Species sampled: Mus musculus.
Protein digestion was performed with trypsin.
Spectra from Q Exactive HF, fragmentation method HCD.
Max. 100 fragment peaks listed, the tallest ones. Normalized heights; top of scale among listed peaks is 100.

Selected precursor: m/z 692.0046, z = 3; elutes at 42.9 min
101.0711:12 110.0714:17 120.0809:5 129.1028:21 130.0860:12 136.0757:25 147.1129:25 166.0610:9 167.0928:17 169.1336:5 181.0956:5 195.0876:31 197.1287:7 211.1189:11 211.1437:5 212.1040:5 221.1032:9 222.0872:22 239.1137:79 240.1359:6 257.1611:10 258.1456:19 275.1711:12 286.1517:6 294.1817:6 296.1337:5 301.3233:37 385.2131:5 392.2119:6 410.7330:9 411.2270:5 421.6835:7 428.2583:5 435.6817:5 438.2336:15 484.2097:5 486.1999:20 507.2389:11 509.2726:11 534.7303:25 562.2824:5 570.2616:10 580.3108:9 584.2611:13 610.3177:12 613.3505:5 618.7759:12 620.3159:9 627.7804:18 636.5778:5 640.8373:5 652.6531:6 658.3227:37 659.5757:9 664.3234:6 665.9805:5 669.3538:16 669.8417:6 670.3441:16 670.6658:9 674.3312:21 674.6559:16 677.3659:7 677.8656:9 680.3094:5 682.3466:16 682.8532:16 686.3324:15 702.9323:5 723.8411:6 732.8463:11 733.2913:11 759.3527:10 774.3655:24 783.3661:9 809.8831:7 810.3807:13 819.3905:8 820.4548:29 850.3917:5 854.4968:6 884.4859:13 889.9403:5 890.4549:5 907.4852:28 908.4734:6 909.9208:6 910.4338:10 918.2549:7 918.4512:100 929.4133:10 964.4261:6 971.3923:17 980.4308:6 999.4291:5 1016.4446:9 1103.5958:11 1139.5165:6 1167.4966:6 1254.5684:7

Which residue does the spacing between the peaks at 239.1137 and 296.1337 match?
Subtraction gives 57.0200, which matches the residue mass of glycine (G) (57.0215).

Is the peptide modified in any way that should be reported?
Modifications to report: none.

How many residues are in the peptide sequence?
Residues: 19.

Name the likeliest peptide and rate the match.
THGCGRTEEPVSPLTAYQK
Confidence in the match: confident

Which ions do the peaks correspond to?
101.0711 imm. Q, 110.0714 imm. H, 129.1028 y1-H2O, 130.0860 y1-NH3, 136.0757 imm. Y, 147.1129 y1, 167.0928 internal HG-CO, 169.1336 internal PV-CO, 195.0876 internal HG, 197.1287 internal PV, 211.1189 a2, 211.1437 internal PL, 221.1032 b2-H2O, 239.1137 b2, 257.1611 y2-H2O, 258.1456 y2-NH3, 275.1711 y2, 296.1337 b3, 410.7330 y7++, 421.6835 b8++, 438.2336 y3, 486.1999 b9++, 509.2726 y4, 534.7303 b10++, 584.2611 b11++, 610.3177 y5, 618.7759 b12-H2O++, 627.7804 b12++, 658.3227 y18+++, 686.3324 p-NH3+++, 723.8411 b14-H2O++, 732.8463 b14++, 774.3655 b15-H2O++, 783.3661 b15++, 809.8831 b16-H2O++, 810.3807 b16-NH3++, 820.4548 y7, 889.9403 y16++, 890.4549 y8-NH3, 907.4852 y8, 918.4512 y17++, 971.3923 b9, 1103.5958 y10, 1254.5684 b12